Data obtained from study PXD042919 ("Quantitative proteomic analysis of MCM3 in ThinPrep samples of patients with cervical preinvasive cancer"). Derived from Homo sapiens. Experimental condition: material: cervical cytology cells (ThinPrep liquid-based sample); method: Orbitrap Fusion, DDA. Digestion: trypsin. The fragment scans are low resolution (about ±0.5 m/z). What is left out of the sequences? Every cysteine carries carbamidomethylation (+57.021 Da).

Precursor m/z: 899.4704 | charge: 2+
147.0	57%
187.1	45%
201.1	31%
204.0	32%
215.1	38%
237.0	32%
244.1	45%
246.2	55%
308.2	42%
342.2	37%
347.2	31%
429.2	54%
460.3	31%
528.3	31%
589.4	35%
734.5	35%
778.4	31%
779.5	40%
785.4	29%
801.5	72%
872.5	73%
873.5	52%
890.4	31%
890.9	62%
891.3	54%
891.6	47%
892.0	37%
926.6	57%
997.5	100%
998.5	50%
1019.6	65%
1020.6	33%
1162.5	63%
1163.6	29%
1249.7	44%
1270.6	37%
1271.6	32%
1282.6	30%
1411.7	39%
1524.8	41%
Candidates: none found
Measured neutral mass: 1796.926 Da